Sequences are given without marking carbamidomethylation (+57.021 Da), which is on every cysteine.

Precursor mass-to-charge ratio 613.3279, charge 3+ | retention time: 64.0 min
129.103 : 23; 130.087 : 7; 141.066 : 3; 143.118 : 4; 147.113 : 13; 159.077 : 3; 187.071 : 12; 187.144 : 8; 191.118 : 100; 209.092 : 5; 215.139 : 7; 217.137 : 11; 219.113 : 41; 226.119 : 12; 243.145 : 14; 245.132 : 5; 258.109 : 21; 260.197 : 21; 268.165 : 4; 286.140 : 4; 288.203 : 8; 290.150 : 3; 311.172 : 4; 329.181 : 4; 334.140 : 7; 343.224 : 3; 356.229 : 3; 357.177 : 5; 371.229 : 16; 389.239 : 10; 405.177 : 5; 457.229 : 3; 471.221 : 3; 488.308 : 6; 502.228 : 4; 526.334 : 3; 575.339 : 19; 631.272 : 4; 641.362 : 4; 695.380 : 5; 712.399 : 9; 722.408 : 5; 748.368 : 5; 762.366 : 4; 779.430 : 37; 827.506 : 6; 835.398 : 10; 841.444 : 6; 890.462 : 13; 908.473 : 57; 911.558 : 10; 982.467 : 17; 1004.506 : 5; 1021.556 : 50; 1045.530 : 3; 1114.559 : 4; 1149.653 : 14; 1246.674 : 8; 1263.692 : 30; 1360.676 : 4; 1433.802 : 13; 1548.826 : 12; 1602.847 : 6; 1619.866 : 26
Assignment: AFADAVNKIEGFSVELK
Certainty: 99%
Modified residues: none
Formula: C84H132N20O26
Calculated mass: 1836.9622 Da
Matched intensity: 77%
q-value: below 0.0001
Interpreted peaks: a(2) at 191.118; y(8) at 908.473; y(9) at 1021.556; b(2) at 219.113; y(7) at 779.430; y(11) at 1263.692; y(15) at 1619.866; y(1)-18 at 129.103; y(2) at 260.197; int. ADA at 258.109; y(5) at 575.339; y(3)-18 at 371.229; y(10) at 1149.653; int. NK at 243.145; y(8)-18 at 890.462; y(1) at 147.113; y(13) at 1433.802; y(14) at 1548.826; int. AD at 187.071; y(3) at 389.239; y(11)-17 at 1246.674; y(1)-17 at 130.087; int. FAD at 334.140; y(15)-17 at 1602.847; y(4) at 488.308; b(4) at 405.177; y(6) at 722.408; int. ADAV at 357.177; int. DAV at 286.140; int. AD-28 at 159.077; b(3) at 290.150; int. NKI at 356.229

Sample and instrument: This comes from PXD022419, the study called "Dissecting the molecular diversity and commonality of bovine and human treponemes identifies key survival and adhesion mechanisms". Conditions of this sample: organism: Treponema phagedenis; material: cell pellet. Proteins were subjected to digestion with trypsin. The instrument in this experiment was Q Exactive.